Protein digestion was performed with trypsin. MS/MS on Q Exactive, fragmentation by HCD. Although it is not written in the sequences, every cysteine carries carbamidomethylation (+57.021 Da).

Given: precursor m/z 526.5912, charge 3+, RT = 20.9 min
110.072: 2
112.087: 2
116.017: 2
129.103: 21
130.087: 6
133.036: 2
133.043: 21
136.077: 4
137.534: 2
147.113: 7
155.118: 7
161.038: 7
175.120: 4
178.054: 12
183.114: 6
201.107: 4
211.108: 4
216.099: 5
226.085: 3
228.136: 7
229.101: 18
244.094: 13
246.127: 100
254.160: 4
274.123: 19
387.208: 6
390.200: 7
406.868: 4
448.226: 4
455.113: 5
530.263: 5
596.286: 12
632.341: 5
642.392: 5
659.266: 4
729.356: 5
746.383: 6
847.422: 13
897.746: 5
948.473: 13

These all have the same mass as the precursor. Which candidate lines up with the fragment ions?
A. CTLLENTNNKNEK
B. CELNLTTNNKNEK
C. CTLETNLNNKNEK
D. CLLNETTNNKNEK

D
b and y ions matched: 5 for A, 6 for B, 4 for C and 9 for D.

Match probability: 99%
Peak identities:
ion	m/z
y1-H2O	129.103
y1-NH3	130.087
a1	133.043
y1	147.113
internal TN	216.099
internal NE-H2O	226.085
internal LN	228.136
internal NE	244.094
a2	246.127
b2	274.123
b3	387.208
y3	390.200
y9-H2O^2+	530.263
y10^2+	596.286
y5	632.341
y6-NH3	729.356
y6	746.383
y7	847.422
y8	948.473